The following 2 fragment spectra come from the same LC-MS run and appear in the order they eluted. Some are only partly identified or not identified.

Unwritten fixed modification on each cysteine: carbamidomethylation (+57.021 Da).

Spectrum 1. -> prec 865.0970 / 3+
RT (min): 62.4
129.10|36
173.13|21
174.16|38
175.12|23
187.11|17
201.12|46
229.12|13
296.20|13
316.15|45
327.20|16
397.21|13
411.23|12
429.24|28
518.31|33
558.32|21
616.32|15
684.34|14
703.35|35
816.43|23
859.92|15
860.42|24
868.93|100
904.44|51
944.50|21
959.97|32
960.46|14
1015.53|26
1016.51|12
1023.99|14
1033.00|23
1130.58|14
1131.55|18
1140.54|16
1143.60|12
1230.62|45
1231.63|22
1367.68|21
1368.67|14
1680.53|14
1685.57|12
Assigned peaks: no ion series assigned
Rank 1: unidentified
Measured neutral mass: 2592.269 Da

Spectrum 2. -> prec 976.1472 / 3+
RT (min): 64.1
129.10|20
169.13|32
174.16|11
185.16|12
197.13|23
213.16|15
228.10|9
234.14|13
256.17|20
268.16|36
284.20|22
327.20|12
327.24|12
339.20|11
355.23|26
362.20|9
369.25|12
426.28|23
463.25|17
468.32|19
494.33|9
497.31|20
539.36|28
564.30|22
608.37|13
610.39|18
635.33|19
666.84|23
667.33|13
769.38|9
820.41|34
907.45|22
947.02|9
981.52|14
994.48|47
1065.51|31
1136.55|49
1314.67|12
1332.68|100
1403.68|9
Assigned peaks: no ion series assigned
Rank 1: unidentified
Measured neutral mass: 2925.420 Da
Seems to contain ions of: VLAALAASSGSSSASSSSAPVAASSGQATTQSK (3+), giving b2 213.16, y2 234.14, b3 284.20, b4 355.23, y3 362.20, y4 463.25, b5 468.32, b6 539.36, y5 564.30, b7 610.39, y6 635.33, y9 907.45, y10 994.48, y11 1065.51, y12 1136.55, y14 1332.68

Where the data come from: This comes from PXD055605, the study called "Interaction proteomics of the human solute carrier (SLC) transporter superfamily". Taxon: Homo sapiens. Experimental condition: strain: HEK 293 Jump In T-REx; material: cells; genotype: overexpression of strep-HA-tagged SLC15A3; treatment: doxycycline induction; dose: 1 µg/mL doxycycline; time: 24 h induction; medium: high-glucose DMEM with 10% FBS; extract: StrepTactin affinity purification. Proteolytic enzyme: trypsin. Fragmentation was carried out by HCD, with Q Exactive as the instrument.